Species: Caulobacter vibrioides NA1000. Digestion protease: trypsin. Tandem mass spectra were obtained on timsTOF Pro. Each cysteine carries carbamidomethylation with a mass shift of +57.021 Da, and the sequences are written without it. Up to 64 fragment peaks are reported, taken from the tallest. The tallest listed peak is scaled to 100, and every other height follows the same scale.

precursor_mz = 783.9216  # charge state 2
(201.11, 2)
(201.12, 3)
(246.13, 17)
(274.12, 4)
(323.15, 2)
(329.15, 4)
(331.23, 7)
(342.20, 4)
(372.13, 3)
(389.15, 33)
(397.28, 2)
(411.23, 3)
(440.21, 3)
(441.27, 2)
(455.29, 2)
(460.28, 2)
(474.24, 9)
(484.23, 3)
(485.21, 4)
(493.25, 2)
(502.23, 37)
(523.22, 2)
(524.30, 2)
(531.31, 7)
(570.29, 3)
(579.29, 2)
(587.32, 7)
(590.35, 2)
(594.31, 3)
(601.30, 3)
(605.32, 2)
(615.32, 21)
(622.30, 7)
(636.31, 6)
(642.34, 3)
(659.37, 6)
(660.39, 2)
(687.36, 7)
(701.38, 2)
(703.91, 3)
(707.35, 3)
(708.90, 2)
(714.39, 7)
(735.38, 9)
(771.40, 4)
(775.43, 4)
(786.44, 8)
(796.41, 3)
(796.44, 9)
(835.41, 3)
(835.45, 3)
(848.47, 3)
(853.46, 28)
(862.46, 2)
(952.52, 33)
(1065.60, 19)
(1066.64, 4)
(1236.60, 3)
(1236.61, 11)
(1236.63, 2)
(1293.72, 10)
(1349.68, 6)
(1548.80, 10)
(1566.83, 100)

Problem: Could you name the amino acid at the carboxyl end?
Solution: K (lysine).

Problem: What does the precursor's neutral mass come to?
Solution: It comes to 1565.829 Da, via (m/z − 1.00728) × 2.

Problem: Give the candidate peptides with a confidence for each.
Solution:
1. CIDLLVGHQAEIAK: 99%

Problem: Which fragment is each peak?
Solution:
m/z 201.12: y2-NH3
m/z 246.13: a2
m/z 274.12: b2
m/z 323.15: GHQ internal
m/z 329.15: QAE internal
m/z 331.23: y3
m/z 389.15: b3
m/z 441.27: DLLV internal
m/z 455.29: IDLL internal
m/z 460.28: y4
m/z 474.24: a4
m/z 484.23: b4-H2O
m/z 502.23: b4
m/z 524.30: y10-H2O²⁺
m/z 531.31: y5
m/z 587.32: a5
m/z 615.32: b5
m/z 642.34: y6-NH3
m/z 659.37: y6
m/z 703.91: y13²⁺
m/z 714.39: b6
m/z 771.40: b7
m/z 796.44: y7
m/z 835.45: y8-H2O
m/z 853.46: y8
m/z 952.52: y9
m/z 1065.60: y10
m/z 1236.61: b11
m/z 1293.72: y12
m/z 1349.68: b12
m/z 1566.83: parent